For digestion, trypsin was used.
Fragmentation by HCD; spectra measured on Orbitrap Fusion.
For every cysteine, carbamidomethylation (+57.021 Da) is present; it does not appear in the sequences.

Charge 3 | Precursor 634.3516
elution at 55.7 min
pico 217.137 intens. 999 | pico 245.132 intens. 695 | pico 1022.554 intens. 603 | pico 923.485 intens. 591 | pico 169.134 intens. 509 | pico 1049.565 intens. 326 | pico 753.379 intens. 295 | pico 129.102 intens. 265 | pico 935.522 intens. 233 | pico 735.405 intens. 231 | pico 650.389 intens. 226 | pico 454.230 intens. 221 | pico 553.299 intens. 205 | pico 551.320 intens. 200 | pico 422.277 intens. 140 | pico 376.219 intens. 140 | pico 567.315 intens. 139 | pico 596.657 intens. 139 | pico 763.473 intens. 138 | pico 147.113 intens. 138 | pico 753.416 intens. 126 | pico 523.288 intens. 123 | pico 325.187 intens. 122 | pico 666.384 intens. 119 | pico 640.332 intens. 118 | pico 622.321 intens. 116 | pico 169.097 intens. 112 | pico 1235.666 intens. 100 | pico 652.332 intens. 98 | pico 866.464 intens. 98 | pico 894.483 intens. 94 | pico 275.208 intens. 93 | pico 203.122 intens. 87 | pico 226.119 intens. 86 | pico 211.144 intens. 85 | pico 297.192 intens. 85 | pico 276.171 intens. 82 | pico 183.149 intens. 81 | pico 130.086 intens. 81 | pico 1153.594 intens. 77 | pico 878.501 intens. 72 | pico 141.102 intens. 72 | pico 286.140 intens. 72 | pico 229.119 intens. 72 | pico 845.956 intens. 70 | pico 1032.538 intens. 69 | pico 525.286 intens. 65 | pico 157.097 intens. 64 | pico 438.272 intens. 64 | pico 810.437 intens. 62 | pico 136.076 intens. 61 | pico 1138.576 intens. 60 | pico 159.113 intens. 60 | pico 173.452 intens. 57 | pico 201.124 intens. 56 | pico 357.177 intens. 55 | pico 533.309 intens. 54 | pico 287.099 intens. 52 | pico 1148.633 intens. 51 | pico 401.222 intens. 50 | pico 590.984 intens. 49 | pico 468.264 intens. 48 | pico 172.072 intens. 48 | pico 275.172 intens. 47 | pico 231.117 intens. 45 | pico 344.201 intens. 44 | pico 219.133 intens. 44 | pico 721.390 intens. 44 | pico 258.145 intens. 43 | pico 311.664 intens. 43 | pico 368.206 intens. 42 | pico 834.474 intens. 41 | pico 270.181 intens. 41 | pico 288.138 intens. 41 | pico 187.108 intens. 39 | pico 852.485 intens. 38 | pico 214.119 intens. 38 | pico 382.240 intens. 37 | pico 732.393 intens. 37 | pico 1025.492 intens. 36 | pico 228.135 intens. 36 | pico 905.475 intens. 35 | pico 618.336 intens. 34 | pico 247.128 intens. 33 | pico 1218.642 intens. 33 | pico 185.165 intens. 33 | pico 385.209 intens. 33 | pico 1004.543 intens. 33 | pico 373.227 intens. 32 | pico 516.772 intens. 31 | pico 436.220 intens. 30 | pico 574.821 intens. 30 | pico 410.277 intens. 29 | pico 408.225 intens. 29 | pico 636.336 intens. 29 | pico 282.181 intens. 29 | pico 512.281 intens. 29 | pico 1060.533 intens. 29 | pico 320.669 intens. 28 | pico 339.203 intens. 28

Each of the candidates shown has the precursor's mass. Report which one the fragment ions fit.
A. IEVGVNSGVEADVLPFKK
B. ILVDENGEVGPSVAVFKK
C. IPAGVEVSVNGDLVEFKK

C, namely IPAGVEVSVNGDLVEFKK.

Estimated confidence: 0.99
Matched peaks: {"129.102": "y1-H2O", "130.086": "y1-NH3", "147.113": "y1", "183.149": "a2", "211.144": "b2", "226.119": "internal-PAG", "228.135": "internal-AGV", "275.208": "y2", "282.181": "b3", "286.140": "internal-GVE", "287.099": "internal-NGD", "325.187": "internal-PAGV", "339.203": "b4", "357.177": "internal-AGVE", "382.240": "y6++", "385.209": "internal-GVEV", "410.277": "a5", "422.277": "y3", "438.272": "b5", "454.230": "internal-PAGVE", "468.264": "y8++", "516.772": "y9-NH3++", "525.286": "y9++", "533.309": "y4-H2O", "551.320": "y4", "553.299": "internal-PAGVEV", "567.315": "b6", "574.821": "y10++", "596.657": "y17+++", "618.336": "y11++", "650.389": "y5", "666.384": "b7", "732.393": "y13++", "735.405": "b8-H2O", "753.416": "b8", "763.473": "y6", "810.437": "y15++", "834.474": "b9-H2O", "845.956": "y16++", "852.485": "b9", "878.501": "y7", "894.483": "y17++", "935.522": "y8", "1032.538": "y9-NH3", "1049.565": "y9", "1138.576": "b12", "1148.633": "y10", "1218.642": "y11-NH3", "1235.666": "y11"}